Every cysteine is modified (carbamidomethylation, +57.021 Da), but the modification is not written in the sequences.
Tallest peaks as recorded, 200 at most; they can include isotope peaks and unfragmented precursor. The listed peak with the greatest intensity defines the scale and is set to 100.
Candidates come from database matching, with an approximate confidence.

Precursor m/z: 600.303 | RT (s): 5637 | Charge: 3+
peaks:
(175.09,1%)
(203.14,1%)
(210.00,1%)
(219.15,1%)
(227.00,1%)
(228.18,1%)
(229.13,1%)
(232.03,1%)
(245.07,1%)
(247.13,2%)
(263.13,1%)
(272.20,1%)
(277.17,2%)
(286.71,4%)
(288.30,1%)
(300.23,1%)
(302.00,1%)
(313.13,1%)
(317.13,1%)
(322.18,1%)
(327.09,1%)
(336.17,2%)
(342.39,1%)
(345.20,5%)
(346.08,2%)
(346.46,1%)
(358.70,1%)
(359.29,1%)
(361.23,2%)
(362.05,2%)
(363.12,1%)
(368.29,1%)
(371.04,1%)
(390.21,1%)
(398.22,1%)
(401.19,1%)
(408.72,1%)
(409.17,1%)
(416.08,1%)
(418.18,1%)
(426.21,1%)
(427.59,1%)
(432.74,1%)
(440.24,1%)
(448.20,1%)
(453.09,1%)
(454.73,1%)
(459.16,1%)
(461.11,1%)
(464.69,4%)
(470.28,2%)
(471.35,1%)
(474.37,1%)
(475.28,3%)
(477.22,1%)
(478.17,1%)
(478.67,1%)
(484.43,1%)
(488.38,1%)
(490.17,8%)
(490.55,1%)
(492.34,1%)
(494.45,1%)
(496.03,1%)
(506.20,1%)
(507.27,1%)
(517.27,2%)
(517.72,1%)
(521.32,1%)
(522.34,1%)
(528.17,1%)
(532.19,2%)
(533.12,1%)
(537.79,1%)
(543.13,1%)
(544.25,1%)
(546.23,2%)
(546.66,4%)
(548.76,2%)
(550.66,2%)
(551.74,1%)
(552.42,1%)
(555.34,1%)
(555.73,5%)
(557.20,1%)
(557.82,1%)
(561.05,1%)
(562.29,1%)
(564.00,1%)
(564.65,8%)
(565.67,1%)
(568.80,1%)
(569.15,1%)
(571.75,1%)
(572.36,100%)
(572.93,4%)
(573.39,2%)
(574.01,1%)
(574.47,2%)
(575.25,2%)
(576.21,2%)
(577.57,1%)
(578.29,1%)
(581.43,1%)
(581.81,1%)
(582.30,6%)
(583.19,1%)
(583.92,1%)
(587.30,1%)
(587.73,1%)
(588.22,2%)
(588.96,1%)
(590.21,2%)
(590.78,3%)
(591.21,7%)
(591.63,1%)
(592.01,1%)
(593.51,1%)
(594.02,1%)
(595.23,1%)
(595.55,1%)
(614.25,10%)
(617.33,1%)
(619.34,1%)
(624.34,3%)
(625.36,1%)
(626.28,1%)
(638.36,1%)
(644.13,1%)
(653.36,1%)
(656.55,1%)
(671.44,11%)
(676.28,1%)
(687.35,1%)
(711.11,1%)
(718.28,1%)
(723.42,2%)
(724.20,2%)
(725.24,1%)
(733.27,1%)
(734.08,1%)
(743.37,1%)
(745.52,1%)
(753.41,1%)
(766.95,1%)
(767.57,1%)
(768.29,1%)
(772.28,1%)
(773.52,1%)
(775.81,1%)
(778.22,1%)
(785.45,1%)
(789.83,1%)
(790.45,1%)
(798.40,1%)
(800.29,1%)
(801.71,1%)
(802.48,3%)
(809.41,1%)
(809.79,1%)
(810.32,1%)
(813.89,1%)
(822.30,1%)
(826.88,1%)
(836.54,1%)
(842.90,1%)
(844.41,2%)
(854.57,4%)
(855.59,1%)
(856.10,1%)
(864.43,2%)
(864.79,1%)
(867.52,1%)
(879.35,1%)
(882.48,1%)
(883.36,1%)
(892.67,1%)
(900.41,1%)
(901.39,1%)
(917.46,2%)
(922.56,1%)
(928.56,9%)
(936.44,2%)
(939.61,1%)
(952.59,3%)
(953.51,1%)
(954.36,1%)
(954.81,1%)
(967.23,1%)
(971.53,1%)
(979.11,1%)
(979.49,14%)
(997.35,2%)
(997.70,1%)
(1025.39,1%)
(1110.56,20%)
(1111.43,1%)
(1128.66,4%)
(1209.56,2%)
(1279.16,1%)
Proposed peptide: EYLHLPEDMVPNTLK
Chance of being right: 99%
Could also be: -
Modifications: none; Formula: C81H127N19O25S; Explained intensity: 46%; Bonds covered: 4 of 14; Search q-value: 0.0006; Protein's organism: Prymnesium parvum; Measured neutral mass: 1797.887 Da
Fragment annotation: 475.28: y4, 572.36: y5, 286.71: y5(2+), 671.44: y6, 802.48: y7, 997.35: b8, 1128.66: b9, 564.65: b9(2+), 614.25: b10(2+), 979.49: b8-H2O, 490.17: b8-H2O(2+), 1110.56: b9-H2O, 555.73: b9-H2O(2+), 1209.56: b10-H2O, 1111.43: b9-H2O M+1

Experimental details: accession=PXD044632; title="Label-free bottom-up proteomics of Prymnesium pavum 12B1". Sample species: Prymnesium parvum. Sample details: strain: 12B1; material: lyophilized cell pellet; extract: tryptic peptides (urea/SDS lysate). The proteins underwent trypsin digestion. MS instrument: Orbitrap Fusion | fragmentation: CID. Fragment masses are of low resolution, good to about 0.5 m/z.